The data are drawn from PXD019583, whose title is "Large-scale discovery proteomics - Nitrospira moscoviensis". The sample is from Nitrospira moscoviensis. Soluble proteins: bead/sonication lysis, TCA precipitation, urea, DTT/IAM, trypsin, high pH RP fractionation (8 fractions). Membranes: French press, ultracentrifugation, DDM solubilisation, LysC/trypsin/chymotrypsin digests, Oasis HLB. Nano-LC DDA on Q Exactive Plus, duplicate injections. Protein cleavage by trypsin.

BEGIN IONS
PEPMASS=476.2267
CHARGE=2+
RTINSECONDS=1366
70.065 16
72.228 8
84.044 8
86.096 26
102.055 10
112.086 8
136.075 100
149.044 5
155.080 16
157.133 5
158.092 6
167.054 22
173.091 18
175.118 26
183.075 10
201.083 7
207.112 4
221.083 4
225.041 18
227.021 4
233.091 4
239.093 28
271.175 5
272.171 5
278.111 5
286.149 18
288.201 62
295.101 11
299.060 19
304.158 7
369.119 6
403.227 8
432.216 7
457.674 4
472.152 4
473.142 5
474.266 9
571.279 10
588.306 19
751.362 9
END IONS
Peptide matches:
* EAYNADLR | confident
Modifications: none | Chemical formula: C40H62N12O15 | Error: -7.3 ppm | Share of listed intensity explained: 61% | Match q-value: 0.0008 | From protein: Lipoprotein LPP20-like domain-containing protein (NITMOv2_3175, A0A0K2GFE9) | Residues: 190-197
Marked peaks: 175.118 is y1; 288.201 is y2; 403.227 is y3; 474.266 is y4; 588.306 is y5; 751.362 is y6; 201.083 is b2; 158.092 is y1-NH3; 271.175 is y2-NH3; 571.279 is y5-NH3; 183.075 is b2-H2O; 102.055 is a1; 173.091 is a2; 278.111 is int(YN); 84.044 is imm. E-H2O; 86.096 is imm. L/I; 112.086 is imm. R-NH3; 136.075 is imm. Y